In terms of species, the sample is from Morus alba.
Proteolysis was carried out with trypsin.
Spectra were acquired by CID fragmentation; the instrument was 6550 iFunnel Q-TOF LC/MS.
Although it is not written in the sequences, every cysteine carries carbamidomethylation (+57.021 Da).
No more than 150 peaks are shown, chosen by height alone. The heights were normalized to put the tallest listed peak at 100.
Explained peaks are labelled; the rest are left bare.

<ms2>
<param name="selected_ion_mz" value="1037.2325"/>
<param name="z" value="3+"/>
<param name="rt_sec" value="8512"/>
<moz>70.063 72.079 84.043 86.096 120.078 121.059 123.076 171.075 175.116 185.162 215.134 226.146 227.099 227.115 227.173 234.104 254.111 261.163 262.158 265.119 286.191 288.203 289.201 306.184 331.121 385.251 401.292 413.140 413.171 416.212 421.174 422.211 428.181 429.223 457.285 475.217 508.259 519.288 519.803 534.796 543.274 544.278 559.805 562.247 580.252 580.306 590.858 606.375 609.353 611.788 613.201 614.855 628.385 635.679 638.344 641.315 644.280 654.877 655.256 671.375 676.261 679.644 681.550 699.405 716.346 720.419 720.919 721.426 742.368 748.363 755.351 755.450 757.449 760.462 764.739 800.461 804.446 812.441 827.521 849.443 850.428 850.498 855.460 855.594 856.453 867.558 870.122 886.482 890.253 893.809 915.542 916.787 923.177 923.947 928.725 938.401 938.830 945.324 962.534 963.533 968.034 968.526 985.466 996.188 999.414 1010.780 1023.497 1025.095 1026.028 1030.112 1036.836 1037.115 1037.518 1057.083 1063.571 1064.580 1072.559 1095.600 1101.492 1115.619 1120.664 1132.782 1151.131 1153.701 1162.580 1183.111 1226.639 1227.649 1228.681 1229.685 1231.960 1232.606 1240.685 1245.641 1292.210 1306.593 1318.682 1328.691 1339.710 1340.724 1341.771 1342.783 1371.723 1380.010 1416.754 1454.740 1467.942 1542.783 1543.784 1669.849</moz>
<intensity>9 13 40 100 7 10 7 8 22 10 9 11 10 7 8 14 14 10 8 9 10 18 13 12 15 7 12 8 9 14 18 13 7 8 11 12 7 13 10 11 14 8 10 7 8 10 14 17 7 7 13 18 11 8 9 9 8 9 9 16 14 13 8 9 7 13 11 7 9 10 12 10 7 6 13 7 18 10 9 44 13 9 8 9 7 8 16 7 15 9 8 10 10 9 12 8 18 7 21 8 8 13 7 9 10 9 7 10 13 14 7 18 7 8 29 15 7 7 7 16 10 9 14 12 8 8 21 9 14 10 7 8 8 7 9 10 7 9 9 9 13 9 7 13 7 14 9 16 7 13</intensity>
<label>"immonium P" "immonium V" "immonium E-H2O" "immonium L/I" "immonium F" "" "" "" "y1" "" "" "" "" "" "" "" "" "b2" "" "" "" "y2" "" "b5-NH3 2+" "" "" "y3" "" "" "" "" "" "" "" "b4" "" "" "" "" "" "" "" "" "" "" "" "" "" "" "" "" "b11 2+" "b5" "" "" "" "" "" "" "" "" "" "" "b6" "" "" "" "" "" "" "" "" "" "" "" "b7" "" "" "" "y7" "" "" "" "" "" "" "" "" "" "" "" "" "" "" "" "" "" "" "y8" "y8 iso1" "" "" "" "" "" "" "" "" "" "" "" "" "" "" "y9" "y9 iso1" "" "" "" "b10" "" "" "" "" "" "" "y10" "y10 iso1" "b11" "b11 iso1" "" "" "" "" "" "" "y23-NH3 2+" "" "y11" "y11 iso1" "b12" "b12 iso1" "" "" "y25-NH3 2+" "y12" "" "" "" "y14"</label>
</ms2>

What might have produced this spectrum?
FLPVK[+43.0058]ATSDLLLVQSDLYTLEDGFIIR
Match probability: 90%
Also possible: none in contention

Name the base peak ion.
m/z 86.096 = immonium L/I; the immonium ion of leucine or isoleucine.

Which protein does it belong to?
UTP--glucose-1-phosphate uridylyltransferase (L484_007784, W9S3E1, Morus notabilis), residues 364 to 390.

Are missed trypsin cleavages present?
No site was missed.